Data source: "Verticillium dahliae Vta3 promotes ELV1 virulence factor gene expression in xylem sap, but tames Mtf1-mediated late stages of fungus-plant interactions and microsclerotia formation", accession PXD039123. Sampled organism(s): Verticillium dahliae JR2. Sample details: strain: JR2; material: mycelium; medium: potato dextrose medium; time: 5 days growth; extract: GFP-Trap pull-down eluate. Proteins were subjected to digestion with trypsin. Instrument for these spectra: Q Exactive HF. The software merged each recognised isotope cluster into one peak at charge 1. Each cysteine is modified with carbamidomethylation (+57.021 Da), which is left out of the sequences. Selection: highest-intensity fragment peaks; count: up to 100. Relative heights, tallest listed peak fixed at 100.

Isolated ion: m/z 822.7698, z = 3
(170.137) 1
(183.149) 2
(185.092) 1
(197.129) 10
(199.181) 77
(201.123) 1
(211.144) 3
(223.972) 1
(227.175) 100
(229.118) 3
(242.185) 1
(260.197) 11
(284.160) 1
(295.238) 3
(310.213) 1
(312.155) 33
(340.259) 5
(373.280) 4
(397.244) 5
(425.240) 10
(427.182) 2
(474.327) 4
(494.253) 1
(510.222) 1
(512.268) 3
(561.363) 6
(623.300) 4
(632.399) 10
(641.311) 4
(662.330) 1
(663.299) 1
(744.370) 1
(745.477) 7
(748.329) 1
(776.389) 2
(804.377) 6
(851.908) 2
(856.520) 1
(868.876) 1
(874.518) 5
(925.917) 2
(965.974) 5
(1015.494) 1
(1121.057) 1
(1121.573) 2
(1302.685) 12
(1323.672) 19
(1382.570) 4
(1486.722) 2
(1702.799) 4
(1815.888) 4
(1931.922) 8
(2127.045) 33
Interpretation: ILIPVDLSEYPSNEEIASTLLK + a sodium ion in place of a proton (+21.982 Da) (site open) (90%)
Assigned peaks: internal-IP-CO = 183.149 | internal-PS = 185.092 | internal-PV = 197.129 | a2 = 199.181 | internal-LS = 201.123 | internal-IP = 211.144 | b2 = 227.175 | internal-DL = 229.118 | y2-H2O = 242.185 | y2 = 260.197 | internal-IPV = 310.213 | internal-PVD = 312.155 | b3 = 340.259 | y3 = 373.280 | internal-IPVD = 425.240 | y4 = 474.327 | internal-PVDLS = 512.268 | y5 = 561.363 | y6 = 632.399 | internal-PVDLSE = 641.311 | y12^2 = 662.330 | y7 = 745.477 | y15^2 = 851.908 | y8-H2O = 856.520 | y8 = 874.518 | y17^2 = 965.974 | y18^2 = 1015.494 | y10-H2O = 1121.573 | y12 = 1323.672 | y13 = 1486.722 | y15 = 1702.799 | y16 = 1815.888 | y19 = 2127.045